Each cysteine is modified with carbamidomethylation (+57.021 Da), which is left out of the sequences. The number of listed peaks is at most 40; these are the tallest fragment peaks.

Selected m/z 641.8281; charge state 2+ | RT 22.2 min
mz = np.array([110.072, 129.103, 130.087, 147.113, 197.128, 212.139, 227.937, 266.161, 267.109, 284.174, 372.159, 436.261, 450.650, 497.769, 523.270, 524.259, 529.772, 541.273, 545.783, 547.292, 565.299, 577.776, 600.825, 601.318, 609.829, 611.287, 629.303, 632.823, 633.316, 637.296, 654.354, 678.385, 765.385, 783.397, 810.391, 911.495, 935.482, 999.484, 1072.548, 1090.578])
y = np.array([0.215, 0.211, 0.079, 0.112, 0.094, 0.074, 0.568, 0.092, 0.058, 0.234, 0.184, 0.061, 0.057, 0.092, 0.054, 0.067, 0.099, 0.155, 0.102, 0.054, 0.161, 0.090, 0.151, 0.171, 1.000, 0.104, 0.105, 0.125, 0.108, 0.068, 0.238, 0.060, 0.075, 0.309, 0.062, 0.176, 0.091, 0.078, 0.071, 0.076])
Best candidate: [Gln->pyro-Glu]-QIM[Oxidation]KEIQEHK
ID confidence: confident
Elemental formula: C55H91N15O18S | Calculated mass: 1281.6387 Da | Mass error: +2.3 ppm | Matched intensity: 73% | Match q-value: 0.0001 | Neutral mass: 1281.642 Da | Residues the ladder does not order: Q1-I2, Q7-E8
What each peak is:
110.072 → imm H
129.103 → y1-H2O
130.087 → y1-NH3
147.113 → y1
197.128 → a2
266.161 → y2-H2O
267.109 → int EH
284.174 → y2
372.159 → b3
497.769 → y8-CH4SO²⁺
523.270 → y4-H2O
529.772 → y8²⁺
541.273 → y4
565.299 → b5-CH4SO
609.829 → p-CH4SO²⁺
611.287 → b5-H2O
629.303 → b5
632.823 → p-H2O²⁺
633.316 → p-NH3²⁺
654.354 → y5
678.385 → b6-CH4SO
765.385 → y6-H2O
783.397 → y6
911.495 → y7
935.482 → b8-CH4SO
999.484 → b8
1072.548 → b9-CH4SO

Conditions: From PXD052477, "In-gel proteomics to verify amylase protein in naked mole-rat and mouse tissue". Species in the dataset: Mus musculus and Heterocephalus glaber. Sample conditions: extract: in-gel tryptic digest. Proteins were digested with trypsin. Data were collected with HCD fragmentation on Orbitrap Exploris 480.